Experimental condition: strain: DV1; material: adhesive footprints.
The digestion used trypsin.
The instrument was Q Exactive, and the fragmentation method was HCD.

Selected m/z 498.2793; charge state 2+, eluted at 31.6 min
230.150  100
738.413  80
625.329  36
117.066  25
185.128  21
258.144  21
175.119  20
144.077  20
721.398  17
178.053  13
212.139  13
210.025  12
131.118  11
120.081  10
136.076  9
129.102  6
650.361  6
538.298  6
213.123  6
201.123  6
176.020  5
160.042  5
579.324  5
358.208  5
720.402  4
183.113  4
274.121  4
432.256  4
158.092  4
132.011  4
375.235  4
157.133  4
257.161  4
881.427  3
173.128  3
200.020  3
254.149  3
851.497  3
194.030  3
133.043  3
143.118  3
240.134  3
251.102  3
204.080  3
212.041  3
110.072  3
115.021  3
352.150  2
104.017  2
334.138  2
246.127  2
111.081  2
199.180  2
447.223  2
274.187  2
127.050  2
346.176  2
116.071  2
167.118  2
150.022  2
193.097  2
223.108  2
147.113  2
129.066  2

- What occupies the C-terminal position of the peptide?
  Arginine (R)

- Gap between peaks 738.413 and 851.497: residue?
  Subtraction gives 113.084, which matches the residue mass of leucine or isoleucine (L/I) (113.084).

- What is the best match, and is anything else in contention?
  #1 (cam)-SIISYTVR (confidence 0.85)

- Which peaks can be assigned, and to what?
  {"117.07": "a1", "136.08": "imm Y", "158.09": "y1-NH3", "173.13": "int(IS-CO)", "175.12": "y1", "183.11": "int(IS-H2O)", "201.12": "int(IS)", "223.11": "int(SY-CO)", "230.15": "a2", "240.13": "b2-H2O", "251.10": "int(SY)", "257.16": "y2-NH3", "258.14": "b2", "274.19": "y2", "334.14": "int(SYT-H2O)", "352.15": "int(SYT)", "358.21": "y3-NH3", "375.24": "y3", "538.30": "y4", "625.33": "y5", "720.40": "y6-H2O", "738.41": "y6", "851.50": "y7"}

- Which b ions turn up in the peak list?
  b2.